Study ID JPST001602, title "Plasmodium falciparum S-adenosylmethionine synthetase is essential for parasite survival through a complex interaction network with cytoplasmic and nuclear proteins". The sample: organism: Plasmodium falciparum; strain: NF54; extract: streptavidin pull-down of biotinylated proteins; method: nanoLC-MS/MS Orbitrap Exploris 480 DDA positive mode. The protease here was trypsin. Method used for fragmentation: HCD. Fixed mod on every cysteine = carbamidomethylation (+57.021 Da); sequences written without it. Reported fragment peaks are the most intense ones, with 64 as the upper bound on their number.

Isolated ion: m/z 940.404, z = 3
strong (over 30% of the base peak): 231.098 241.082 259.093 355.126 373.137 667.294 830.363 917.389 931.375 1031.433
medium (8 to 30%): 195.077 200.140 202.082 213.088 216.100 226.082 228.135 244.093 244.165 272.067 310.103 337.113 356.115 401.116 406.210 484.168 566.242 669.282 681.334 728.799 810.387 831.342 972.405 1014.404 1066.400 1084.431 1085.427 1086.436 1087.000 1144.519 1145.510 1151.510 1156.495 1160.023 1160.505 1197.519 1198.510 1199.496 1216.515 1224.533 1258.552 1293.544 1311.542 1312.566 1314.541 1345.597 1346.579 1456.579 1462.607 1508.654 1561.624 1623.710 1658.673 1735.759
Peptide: EENEEQTSHLNYSNLNSYTCCVK, probability 99%
Modifications: only the fixed ones; Molecular formula: C115H175N33O46S2; Monoisotopic mass: 2818.1810 Da; Intensity explained: 67%; Cleavages seen: 14 of 22
Ions assigned: 200.140 -> internal LN-CO; 202.082 -> internal SN; 216.100 -> internal EN-CO; 226.082 -> internal EN-H2O; 228.135 -> internal LN; 231.098 -> a(2); 241.082 -> b(2)-H2O; 244.093 -> internal EN; 259.093 -> b(2); 355.126 -> b(3)-H2O; 356.115 -> b(3)-NH3; 373.137 -> b(3); 406.210 -> y(3); 484.168 -> b(4)-H2O; 566.242 -> y(4); 667.294 -> y(5); 728.799 -> b(12)-H2O^2; 830.363 -> y(6); 917.389 -> y(7); 1014.404 -> y(8)-NH3; 1031.433 -> y(8); 1066.400 -> b(9)-H2O; 1084.431 -> b(9); 1085.427 -> b(9) iso1; 1144.519 -> y(9); 1197.519 -> b(10); 1198.510 -> b(20)-H2O^2; 1258.552 -> y(10); 1293.544 -> b(11)-H2O; 1311.542 -> b(11); 1345.597 -> y(11); 1456.579 -> b(12)-H2O; 1508.654 -> y(12); 1561.624 -> b(13); 1658.673 -> b(14)-NH3; 1735.759 -> y(14)